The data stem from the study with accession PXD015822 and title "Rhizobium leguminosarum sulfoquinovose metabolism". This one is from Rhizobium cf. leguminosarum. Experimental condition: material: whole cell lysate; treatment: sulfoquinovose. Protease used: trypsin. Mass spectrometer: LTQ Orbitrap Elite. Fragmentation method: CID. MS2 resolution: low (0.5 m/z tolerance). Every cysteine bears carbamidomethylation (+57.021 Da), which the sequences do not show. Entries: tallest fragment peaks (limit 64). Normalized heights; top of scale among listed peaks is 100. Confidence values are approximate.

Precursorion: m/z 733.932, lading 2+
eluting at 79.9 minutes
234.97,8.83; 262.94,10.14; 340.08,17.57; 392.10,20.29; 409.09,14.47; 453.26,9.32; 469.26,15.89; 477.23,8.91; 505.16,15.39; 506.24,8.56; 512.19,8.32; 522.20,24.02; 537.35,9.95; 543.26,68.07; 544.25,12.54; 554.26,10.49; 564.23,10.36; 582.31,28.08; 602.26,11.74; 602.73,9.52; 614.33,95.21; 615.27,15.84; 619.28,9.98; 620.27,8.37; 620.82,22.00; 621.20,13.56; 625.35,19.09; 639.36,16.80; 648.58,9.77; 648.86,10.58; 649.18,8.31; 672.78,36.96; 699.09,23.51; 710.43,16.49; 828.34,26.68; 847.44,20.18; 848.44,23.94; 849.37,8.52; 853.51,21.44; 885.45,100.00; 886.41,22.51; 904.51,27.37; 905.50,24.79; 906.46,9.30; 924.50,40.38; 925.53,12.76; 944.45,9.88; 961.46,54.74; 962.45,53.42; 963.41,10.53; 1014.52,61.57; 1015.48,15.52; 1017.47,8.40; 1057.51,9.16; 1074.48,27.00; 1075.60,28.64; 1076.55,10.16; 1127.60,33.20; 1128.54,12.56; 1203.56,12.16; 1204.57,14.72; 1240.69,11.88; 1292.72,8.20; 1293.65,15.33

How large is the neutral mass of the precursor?
1465.849 Da, the result of (m/z minus 1.00728) times 2.

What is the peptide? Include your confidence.
LLILEGVDAPTAVR, probability 99%

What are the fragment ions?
{"b3": 340.08, "b4": 453.26, "y5": 543.26, "y5 13C": 544.25, "a5": 554.26, "y11++ or b5-H2O": 564.23, "b5": 582.31, "y6": 614.33, "y6 13C": 615.27, "y12++": 620.82, "b6": 639.36, "a7": 710.43, "y8": 828.34, "b8": 853.51, "y9": 885.45, "y9 13C": 886.41, "b9": 924.50, "b9 13C": 925.53, "y10": 1014.52, "y10 13C": 1015.48, "y11": 1127.60, "y11 13C": 1128.54, "y12": 1240.69, "b13": 1292.72}

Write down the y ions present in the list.
y5, y6, y8, y9, y10, y11 and y12.